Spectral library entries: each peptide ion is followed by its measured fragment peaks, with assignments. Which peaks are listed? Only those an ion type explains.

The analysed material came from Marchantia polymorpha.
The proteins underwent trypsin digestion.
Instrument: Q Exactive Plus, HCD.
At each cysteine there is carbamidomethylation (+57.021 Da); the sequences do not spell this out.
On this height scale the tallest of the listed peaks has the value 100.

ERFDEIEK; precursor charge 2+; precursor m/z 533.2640
#1 mz 101.1073 intens 3 imm K
#2 mz 102.0551 intens 35 a1
#3 mz 112.0867 intens 3 imm R-NH3
#4 mz 120.0808 intens 7 imm F
#5 mz 129.1020 intens 66 y1-H2O
#6 mz 130.0860 intens 58 y1-NH3
#7 mz 147.1124 intens 93 y1
#8 mz 243.1334 intens 3 int(EI)
#9 mz 258.1443 intens 42 y2-H2O
#10 mz 269.1228 intens 8 b2-NH3
#11 mz 276.1550 intens 35 y2
#12 mz 286.1492 intens 4 b2
#13 mz 381.6902 intens 4 y6-H2O²⁺
#14 mz 389.2385 intens 13 y3
#15 mz 468.7411 intens 30 y7²⁺
#16 mz 518.2769 intens 13 y4
#17 mz 524.2577 intens 42 precursor-H2O²⁺
#18 mz 530.2363 intens 4 b4-H2O
#19 mz 548.2444 intens 35 b4
#20 mz 649.2925 intens 8 a5
#21 mz 659.2747 intens 8 b5-H2O
#22 mz 677.2866 intens 100 b5
#23 mz 762.3763 intens 13 a6
#24 mz 772.3607 intens 4 b6-H2O
#25 mz 780.3721 intens 5 y6
#26 mz 790.3708 intens 71 b6
#27 mz 891.4197 intens 22 a7
#28 mz 901.3959 intens 6 b7-H2O
#29 mz 919.4131 intens 78 b7
Estimated confidence: very high

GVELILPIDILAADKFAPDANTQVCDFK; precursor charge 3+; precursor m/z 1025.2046
#1 mz 102.0546 intens 5 imm E
#2 mz 129.1014 intens 37 a2
#3 mz 157.0960 intens 50 b2
#4 mz 199.1788 intens 4 int(LI-CO)
#5 mz 215.1369 intens 6 int(EL-CO)
#6 mz 227.1743 intens 7 int(LI)
#7 mz 243.1320 intens 15 int(EL)
#8 mz 286.1374 intens 72 b3
#9 mz 294.1791 intens 16 y2
#10 mz 326.1681 intens 14 int(PID)
#11 mz 338.2059 intens 5 int(ELI-H2O)
#12 mz 342.1992 intens 5 int(VEL)
#13 mz 356.2151 intens 11 int(ELI)
#14 mz 371.2285 intens 11 a4
#15 mz 399.2206 intens 68 b4
#16 mz 409.2037 intens 5 y3
#17 mz 413.2376 intens 10 int(DILA)
#18 mz 439.2506 intens 14 int(LPID)
#19 mz 484.3110 intens 18 a5
#20 mz 512.3041 intens 45 b5
#21 mz 552.3333 intens 13 int(PIDIL)
#22 mz 569.2345 intens 15 y4
#23 mz 597.3953 intens 8 a6
#24 mz 623.3702 intens 10 int(PIDILA)
#25 mz 625.3862 intens 14 b6
#26 mz 647.7881 intens 4 y11²⁺
#27 mz 668.3027 intens 7 y5
#28 mz 897.4102 intens 4 y7
#29 mz 1005.9766 intens 4 y18²⁺
#30 mz 1011.4520 intens 5 y8
#31 mz 1062.5254 intens 6 y19²⁺
#32 mz 1082.4828 intens 12 y9
#33 mz 1120.0309 intens 4 y20²⁺
#34 mz 1120.5348 intens 6 y20²⁺ isotope
#35 mz 1216.1013 intens 4 y22-H2O²⁺
#36 mz 1225.1016 intens 100 y22²⁺
#37 mz 1281.6459 intens 58 y23²⁺
#38 mz 1294.5634 intens 36 y11
#39 mz 1338.1863 intens 21 y24²⁺
#40 mz 1365.5999 intens 14 y12
#41 mz 1394.7177 intens 6 y25²⁺
#42 mz 1512.6671 intens 12 y13
#43 mz 1640.7672 intens 7 y14
#44 mz 1755.7865 intens 5 y15
#45 mz 1826.8308 intens 6 y16
#46 mz 1897.8486 intens 5 y17
Estimated confidence: very high

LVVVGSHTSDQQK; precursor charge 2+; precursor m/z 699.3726
#1 mz 129.1022 intens 34 y1-H2O
#2 mz 130.0863 intens 16 y1-NH3
#3 mz 147.1124 intens 18 y1
#4 mz 185.1646 intens 67 a2
#5 mz 213.1586 intens 100 b2
#6 mz 275.1689 intens 12 y2
#7 mz 312.2276 intens 53 b3
#8 mz 403.2278 intens 12 y3
#9 mz 494.2268 intens 20 y9²⁺
#10 mz 543.7593 intens 50 y10²⁺
#11 mz 593.2961 intens 75 y11²⁺
#12 mz 605.2859 intens 11 y5
#13 mz 642.8300 intens 18 y12²⁺
#14 mz 987.4465 intens 61 y9
#15 mz 995.5034 intens 18 b10
#16 mz 1086.5059 intens 35 y10
#17 mz 1185.5796 intens 35 y11
Estimated confidence: very high

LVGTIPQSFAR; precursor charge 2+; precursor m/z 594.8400
#1 mz 101.0713 intens 3 imm Q
#2 mz 120.0808 intens 10 imm F
#3 mz 159.0766 intens 2 int(GT)
#4 mz 175.1185 intens 7 y1
#5 mz 185.1644 intens 51 a2
#6 mz 187.1441 intens 2 int(TI-CO)
#7 mz 197.1283 intens 2 int(TI-H2O)
#8 mz 213.1593 intens 22 b2
#9 mz 215.1389 intens 2 int(TI)
#10 mz 226.1188 intens 3 int(PQ)
#11 mz 240.1333 intens 4 int(VGT-H2O)
#12 mz 254.1488 intens 7 int(GTI-H2O)
#13 mz 258.1442 intens 4 int(VGT)
#14 mz 270.1803 intens 5 b3
#15 mz 272.1584 intens 3 int(GTI)
#16 mz 343.2324 intens 3 a4
#17 mz 353.1855 intens 10 y6²⁺
#18 mz 353.2184 intens 15 b4-H2O
#19 mz 371.2286 intens 8 b4
#20 mz 409.7298 intens 1 y7²⁺
#21 mz 466.3011 intens 4 b5-H2O
#22 mz 480.2583 intens 3 y4
#23 mz 608.3149 intens 2 y5
#24 mz 688.3405 intens 5 y6-NH3
#25 mz 705.3660 intens 100 y6
#26 mz 818.4514 intens 12 y7
#27 mz 919.4937 intens 5 y8
#28 mz 958.5129 intens 4 y9-H2O
#29 mz 959.4982 intens 2 y9-NH3
#30 mz 976.5185 intens 67 y9
#31 mz 1075.5857 intens 4 y10
Estimated confidence: very high

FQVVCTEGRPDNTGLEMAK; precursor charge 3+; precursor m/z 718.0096
#1 mz 104.0529 intens 3 imm M
#2 mz 120.0805 intens 97 imm F
#3 mz 129.1019 intens 21 y1-H2O
#4 mz 130.0862 intens 7 y1-NH3
#5 mz 133.0425 intens 3 imm C(cam)
#6 mz 147.1122 intens 16 y1
#7 mz 171.1477 intens 4 int(VV-CO)
#8 mz 199.1428 intens 3 int(VV)
#9 mz 200.1380 intens 7 y2-H2O
#10 mz 218.1489 intens 17 y2
#11 mz 228.1333 intens 4 int(QV)
#12 mz 248.1376 intens 6 a2
#13 mz 259.1069 intens 21 b2-NH3
#14 mz 260.1064 intens 4 int(VC)
#15 mz 276.1331 intens 98 b2
#16 mz 349.1886 intens 13 y3
#17 mz 375.2007 intens 24 b3
#18 mz 478.2290 intens 5 y4
#19 mz 644.8163 intens 10 y12²⁺
#20 mz 648.3344 intens 3 y6
#21 mz 700.3328 intens 3 y13-H2O²⁺
#22 mz 709.3348 intens 13 y13²⁺
#23 mz 759.8593 intens 16 y14²⁺
#24 mz 830.8651 intens 4 y15-H2O²⁺
#25 mz 831.3553 intens 4 y15-NH3²⁺
#26 mz 839.8754 intens 51 y15²⁺
#27 mz 863.4240 intens 6 y8
#28 mz 880.4013 intens 3 y16-H2O²⁺
#29 mz 889.4107 intens 79 y16²⁺
#30 mz 929.9404 intens 4 y17-H2O²⁺
#31 mz 930.4232 intens 4 y17-NH3²⁺
#32 mz 938.9449 intens 100 y17²⁺
#33 mz 1075.4948 intens 5 y10
Estimated confidence: very high